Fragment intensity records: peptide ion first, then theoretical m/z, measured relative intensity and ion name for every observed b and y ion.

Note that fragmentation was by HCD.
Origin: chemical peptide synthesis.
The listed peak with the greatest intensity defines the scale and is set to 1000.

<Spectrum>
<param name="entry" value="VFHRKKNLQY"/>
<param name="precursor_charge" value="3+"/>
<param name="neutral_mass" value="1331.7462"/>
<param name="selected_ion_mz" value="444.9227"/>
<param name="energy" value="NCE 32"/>
<Mz>182.081 247.144 384.203 455.772 512.314 543.812 576.343 617.346 668.399 793.457 796.494</Mz>
<I>1000 110 100 160 500 440 170 450 150 110 110</I>
<label>"y(1)" "b(2)" "b(3)" "b(7)++" "b(8)++" "y(8)++" "b(9)++" "y(9)++" "b(5)" "y(6)" "b(6)"</label>
</Spectrum>

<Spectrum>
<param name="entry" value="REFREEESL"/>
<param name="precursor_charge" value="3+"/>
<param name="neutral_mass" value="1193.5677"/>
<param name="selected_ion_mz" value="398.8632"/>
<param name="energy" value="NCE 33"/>
<Mz>132.102 219.134 286.151 295.164 359.685 424.206 433.219 488.728 532.244 976.448</Mz>
<I>550 120 140 180 230 1000 100 870 270 60</I>
<label>"y(1)" "y(2)" "b(2)" "b(4)++" "b(5)++" "b(6)++" "b(3)" "b(7)++" "b(8)++" "b(7)"</label>
</Spectrum>

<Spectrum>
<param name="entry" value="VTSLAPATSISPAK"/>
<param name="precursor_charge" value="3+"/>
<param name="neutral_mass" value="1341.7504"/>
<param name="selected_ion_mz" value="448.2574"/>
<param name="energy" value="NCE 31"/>
<Mz>147.113 201.123 218.150 288.155 315.203 401.239 402.235 436.248 471.766 472.277 515.319 569.329 602.351 703.398 774.436 871.488 942.525</Mz>
<I>140 1000 50 70 350 10 380 490 50 150 50 10 130 340 200 410 70</I>
<label>"y(1)" "b(2)" "y(2)" "b(3)" "y(3)" "b(4)" "y(4)" "y(9)++" "y(10)++" "b(5)" "y(5)" "b(6)" "y(6)" "y(7)" "y(8)" "y(9)" "y(10)"</label>
</Spectrum>

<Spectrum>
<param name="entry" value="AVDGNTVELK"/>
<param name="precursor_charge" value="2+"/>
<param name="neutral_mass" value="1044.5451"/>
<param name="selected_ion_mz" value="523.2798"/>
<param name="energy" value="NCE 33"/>
<Mz>147.113 171.113 260.197 286.140 389.239 487.761 488.308 589.356 703.398 760.420 875.447 974.515</Mz>
<I>70 280 110 50 130 10 70 70 60 250 1000 20</I>
<label>"y(1)" "b(2)" "y(2)" "b(3)" "y(3)" "y(9)++" "y(4)" "y(5)" "y(6)" "y(7)" "y(8)" "y(9)"</label>
</Spectrum>

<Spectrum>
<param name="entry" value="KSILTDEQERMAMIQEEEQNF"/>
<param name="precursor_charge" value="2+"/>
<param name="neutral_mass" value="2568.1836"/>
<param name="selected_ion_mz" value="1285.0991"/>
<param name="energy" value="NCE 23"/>
<Mz>658.377 923.374 1016.988 1081.509 1145.538 1202.560</Mz>
<I>500 667 333 333 1000 1000</I>
<label>"b(6)" "y(7)" "b(17)++" "b(18)++" "b(19)++" "b(20)++"</label>
</Spectrum>

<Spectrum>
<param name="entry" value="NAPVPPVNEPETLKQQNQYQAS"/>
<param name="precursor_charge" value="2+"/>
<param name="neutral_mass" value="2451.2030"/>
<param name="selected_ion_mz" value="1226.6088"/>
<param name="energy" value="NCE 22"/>
<Mz>186.087 283.140 382.208 675.382 710.310 789.425 918.468 993.008 1036.008 1074.540 1094.522 1134.069 1138.569 1169.587 1174.088 1358.695 1534.750</Mz>
<I>10 40 80 20 10 20 60 20 1000 30 30 330 70 20 80 20 30</I>
<label>"b(2)" "b(3)" "b(4)" "b(7)" "y(6)" "b(8)" "b(9)" "b(18)++" "y(18)++" "b(19)++" "y(9)" "y(20)++" "b(20)++" "y(21)++" "b(21)++" "b(13)" "y(13)"</label>
</Spectrum>